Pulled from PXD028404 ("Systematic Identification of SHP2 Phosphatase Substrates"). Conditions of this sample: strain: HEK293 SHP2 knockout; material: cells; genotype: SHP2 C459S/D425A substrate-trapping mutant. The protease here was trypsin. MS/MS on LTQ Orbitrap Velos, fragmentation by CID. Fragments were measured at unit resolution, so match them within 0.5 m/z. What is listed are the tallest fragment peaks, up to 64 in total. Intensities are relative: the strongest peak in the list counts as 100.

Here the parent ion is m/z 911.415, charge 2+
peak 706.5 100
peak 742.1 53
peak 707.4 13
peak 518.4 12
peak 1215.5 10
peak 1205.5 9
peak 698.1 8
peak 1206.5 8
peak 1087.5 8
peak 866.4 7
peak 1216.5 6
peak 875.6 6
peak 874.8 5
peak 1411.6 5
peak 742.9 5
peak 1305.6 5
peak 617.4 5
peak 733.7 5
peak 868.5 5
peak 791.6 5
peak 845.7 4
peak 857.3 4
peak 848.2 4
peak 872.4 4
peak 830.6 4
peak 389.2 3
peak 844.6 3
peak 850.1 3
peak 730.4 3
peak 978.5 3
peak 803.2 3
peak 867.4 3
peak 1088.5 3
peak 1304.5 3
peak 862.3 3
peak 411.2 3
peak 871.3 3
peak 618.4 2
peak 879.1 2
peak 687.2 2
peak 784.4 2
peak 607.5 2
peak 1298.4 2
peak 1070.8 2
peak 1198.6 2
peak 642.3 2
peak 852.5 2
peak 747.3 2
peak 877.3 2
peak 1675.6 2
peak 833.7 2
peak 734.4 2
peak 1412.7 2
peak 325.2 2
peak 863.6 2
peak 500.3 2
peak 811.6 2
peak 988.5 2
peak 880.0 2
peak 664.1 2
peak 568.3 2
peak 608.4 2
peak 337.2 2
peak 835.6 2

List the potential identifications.
[Gln->pyro-Glu]-QEVAPVQY[Phospho]NIVEQNK [90%]

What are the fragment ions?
{"389.2": "y3", "411.2": "b4", "500.3": "y4-H2O", "518.4": "y4", "617.4": "y5", "618.4": "y5 M+1", "706.5": "y11 2+", "730.4": "y6", "742.1": "y12 2+", "844.6": "y7", "978.5": "b8", "1087.5": "y8", "1088.5": "y8 M+1", "1198.6": "y9-NH3", "1205.5": "b10", "1206.5": "b10 M+1", "1215.5": "y9", "1216.5": "y9 M+1", "1304.5": "b11", "1411.6": "y11", "1412.7": "y11 M+1", "1675.6": "b14"}